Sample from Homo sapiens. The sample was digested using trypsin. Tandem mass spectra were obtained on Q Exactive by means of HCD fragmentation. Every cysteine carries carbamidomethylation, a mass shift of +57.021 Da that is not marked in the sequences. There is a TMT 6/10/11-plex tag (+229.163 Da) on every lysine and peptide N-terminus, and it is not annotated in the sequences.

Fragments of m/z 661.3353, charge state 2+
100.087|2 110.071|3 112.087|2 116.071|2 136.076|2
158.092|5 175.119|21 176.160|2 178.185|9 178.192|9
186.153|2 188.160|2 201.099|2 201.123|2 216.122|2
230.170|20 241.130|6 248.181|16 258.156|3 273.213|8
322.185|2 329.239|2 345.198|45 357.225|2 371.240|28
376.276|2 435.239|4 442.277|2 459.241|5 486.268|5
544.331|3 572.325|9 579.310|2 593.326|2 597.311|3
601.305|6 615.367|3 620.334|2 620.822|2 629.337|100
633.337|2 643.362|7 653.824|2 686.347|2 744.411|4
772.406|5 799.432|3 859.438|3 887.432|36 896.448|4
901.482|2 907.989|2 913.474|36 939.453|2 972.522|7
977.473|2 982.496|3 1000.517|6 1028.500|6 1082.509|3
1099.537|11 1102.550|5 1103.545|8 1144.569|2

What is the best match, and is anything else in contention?
DNLAEDIM(+15.99)R
P(correct): 99%

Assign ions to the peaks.
y(1) at 175.119 | y(3) at 435.239 | y(8) at 977.473 | b(1) at 345.198 | b(2) at 459.241 | b(3) at 572.325 | b(4) at 643.362 | b(5) at 772.406 | b(6) at 887.432 | b(7) at 1000.517 | y(1)-NH3 at 158.092 | y(2)-CH4SO at 258.156 | y(3)-CH4SO at 371.240 | y(4)-CH4SO at 486.268 | y(6)-CH4SO at 686.347 | y(7)-CH4SO at 799.432 | y(8)-CH4SO at 913.474 | a(3) at 544.331 | a(4) at 615.367 | a(5) at 744.411 | a(6) at 859.438 | a(7) at 972.522 | prec-CH4SO++ at 629.337 | R-NH3 immonium at 112.087 | cleaved tag at 230.170

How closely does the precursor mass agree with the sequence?
theoretical_mz=661.3346; error=+1.1 ppm.

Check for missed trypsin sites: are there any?
Zero missed sites.

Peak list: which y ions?
y1, y3 and y8.